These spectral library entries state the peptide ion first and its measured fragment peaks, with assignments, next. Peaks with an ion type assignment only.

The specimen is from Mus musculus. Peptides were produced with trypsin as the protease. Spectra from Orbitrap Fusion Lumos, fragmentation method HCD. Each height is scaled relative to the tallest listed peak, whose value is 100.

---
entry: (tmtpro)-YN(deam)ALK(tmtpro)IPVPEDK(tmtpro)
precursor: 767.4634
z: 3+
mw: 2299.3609
ions:
  136.075: 12  # imm. Y
  305.215: 26  # whole tag
  396.725: 11  # y4^2
  440.284: 12  # a1
  451.321: 45  # y1
  468.278: 20  # b1
  566.349: 17  # y2
  583.305: 49  # b2
  600.369: 46  # b5^2
  617.430: 9  # int ALK(tmtpro)
  654.343: 16  # b3
  656.910: 49  # b6^2
  695.391: 8  # y3
  705.437: 11  # b7^2
  730.512: 11  # int ALK(tmtpro)I
  732.461: 10  # int N(deam)ALK(tmtpro)
  754.972: 17  # b8^2
  792.443: 100  # y4
  859.540: 14  # y10^2
  925.532: 7  # b11^2
  988.569: 45  # y6
  1101.639: 6  # y7
  1199.722: 6  # b5
  1312.814: 12  # b6
ID confidence: very strong